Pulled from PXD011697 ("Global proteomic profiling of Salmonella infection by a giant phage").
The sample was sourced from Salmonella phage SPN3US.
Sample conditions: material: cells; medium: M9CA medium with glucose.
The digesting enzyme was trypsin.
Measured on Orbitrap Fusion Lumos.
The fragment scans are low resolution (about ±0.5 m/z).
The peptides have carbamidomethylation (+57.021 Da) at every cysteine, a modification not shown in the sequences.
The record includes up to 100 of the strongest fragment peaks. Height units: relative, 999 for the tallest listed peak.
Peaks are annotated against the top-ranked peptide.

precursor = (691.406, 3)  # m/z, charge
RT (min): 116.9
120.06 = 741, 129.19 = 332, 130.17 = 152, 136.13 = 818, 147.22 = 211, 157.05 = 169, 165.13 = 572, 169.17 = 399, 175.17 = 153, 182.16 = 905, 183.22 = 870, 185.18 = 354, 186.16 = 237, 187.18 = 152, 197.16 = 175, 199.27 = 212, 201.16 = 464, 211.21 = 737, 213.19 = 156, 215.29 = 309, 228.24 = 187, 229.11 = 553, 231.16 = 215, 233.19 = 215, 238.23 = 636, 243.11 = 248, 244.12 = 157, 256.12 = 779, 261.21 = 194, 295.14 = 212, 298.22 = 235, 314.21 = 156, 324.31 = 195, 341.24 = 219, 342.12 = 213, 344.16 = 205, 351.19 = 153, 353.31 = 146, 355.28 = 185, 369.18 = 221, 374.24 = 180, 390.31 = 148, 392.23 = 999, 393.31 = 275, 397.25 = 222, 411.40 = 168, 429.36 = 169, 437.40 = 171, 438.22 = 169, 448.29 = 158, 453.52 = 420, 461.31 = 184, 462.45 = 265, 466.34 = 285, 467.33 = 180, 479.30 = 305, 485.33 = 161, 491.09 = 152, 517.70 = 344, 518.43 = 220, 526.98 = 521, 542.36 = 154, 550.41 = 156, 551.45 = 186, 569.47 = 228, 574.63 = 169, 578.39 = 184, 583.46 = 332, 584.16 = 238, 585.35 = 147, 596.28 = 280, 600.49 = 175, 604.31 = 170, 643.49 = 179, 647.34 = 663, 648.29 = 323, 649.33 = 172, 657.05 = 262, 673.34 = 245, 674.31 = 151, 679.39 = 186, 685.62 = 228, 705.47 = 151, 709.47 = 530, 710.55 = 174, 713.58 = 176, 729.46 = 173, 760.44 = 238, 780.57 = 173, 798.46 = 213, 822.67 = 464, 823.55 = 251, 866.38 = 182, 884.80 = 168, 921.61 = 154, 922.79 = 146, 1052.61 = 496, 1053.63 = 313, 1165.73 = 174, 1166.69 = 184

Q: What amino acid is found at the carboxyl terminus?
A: Tyrosine, i.e. Y.

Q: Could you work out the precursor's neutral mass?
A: It is 2071.196 Da, since (m/z − 1.00728) × 3 gives that value.

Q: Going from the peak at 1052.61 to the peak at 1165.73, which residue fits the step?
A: A difference of 113.12 is observed; it matches leucine or isoleucine (L/I), residue mass 113.08.

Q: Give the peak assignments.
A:
- y(1) +Y, 182.16
- y(2) +L, 295.14
- y(3) +P, 392.23
- y(4) +S, 479.30
- y(5) +A, 550.41
- y(6) +P, 647.34
- y(7) +L, 760.44
- b(2) +LS, 201.16
- b(7), 709.47
- b(7)(2+), 355.28
- b(8) +L, 822.67
- b(9)(2+) +T, 462.45
- b(10) +E, 1052.61
- b(10)(2+), 526.98
- b(11) +L, 1165.73
- b(11)(2+), 583.46
- b(12)(2+) +F, 657.05
- b(13)(2+) +L, 713.58
- y(3)-H2O, 374.24
- b(4)-NH3, 369.18
- b(6)-H2O, 578.39
- precursor-H2O(3+), 685.62
- imm. F, 120.06
- imm. Y, 136.13
- y(3) iso1, 393.31
- y(6) iso1, 648.29
- b(7) iso1, 710.55
- b(8) iso1, 823.55
- b(10) iso1, 1053.63

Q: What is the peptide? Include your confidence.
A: LSGKPLLLTELFLPASPLY - 0.99

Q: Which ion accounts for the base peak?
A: The ion y(3) gives the peak at m/z 392.23; it corresponds to the last 3 residues (PLY), charge 1+.

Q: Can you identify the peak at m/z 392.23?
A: It is y(3) at m/z 392.23: the last 3 residues (PLY), charge 1+.